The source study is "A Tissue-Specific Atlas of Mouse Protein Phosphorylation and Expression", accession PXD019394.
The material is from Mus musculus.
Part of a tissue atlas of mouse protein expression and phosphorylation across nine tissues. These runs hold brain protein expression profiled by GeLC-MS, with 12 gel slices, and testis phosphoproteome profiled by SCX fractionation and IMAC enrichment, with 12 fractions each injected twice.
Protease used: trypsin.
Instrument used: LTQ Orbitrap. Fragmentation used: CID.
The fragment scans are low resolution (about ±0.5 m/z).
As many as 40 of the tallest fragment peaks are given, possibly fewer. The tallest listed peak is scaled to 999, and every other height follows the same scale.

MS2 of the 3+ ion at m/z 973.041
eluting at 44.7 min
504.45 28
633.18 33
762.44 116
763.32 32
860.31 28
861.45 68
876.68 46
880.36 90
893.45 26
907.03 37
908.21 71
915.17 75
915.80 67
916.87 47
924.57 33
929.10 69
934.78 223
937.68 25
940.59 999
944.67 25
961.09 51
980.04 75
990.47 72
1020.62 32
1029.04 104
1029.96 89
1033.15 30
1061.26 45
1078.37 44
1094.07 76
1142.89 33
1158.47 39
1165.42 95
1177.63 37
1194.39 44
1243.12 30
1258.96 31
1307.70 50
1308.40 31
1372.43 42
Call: RMYLEDDELS[Phospho]NS[Phospho]NEAEVEEAEER
Certainty: 90%
Runners-up: n/a
Source protein: Synaptonemal complex protein 2 (Sycp2, Q9CUU3)
Species: Mus musculus
Fragment ions:
mz,ion
504.45,y4
633.18,y5
762.44,y6
763.32,y6 M+1
861.45,y7
929.10,b14(2+)
940.59,parent-H3PO4(3+)
980.04,b16-H3PO4(2+)
990.47,y8
1029.04,b16(2+)
1078.37,b17(2+)
1094.07,b18-H3PO4(2+)
1142.89,b18(2+)
1158.47,b19-H3PO4(2+)
1165.42,b9
1177.63,y19(2+)
1194.39,b20-H3PO4(2+)
1243.12,b20(2+)
1307.70,b21(2+)